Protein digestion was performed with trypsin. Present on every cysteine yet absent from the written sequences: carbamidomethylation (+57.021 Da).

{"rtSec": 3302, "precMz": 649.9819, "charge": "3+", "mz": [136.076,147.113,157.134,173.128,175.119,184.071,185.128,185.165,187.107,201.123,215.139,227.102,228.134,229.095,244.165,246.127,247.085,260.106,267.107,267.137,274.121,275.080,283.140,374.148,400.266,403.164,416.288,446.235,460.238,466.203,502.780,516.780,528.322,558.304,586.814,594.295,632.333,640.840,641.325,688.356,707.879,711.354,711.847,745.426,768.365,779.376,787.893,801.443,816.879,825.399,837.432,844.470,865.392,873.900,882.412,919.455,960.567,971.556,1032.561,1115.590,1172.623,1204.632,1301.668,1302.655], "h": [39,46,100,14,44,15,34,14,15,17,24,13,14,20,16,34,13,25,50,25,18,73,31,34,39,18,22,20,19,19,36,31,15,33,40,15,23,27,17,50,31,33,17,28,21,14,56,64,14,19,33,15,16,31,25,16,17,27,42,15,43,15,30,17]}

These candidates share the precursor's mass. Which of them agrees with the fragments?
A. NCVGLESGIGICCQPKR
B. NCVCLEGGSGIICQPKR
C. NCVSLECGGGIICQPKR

NCVCLEGGSGIICQPKR, listed as B. A count of matched b and y ions gives 8 for A, 16 for B and 10 for C.

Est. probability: 0.90
Marked peaks: y1 = 175.12 | y3 = 400.27 | y4 = 528.32 | y5 = 688.36 | y6 = 801.44 | y8 = 971.56 | y10 = 1115.59 | y10++ = 558.30 | y11 = 1172.62 | y11++ = 586.81 | y12 = 1301.67 | y13++ = 707.88 | y14++ = 787.89 | y15++ = 837.43 | b2 = 275.08 | b3 = 374.15 | y14-NH3++ = 779.38 | a2 = 247.09 | CLE internal = 403.16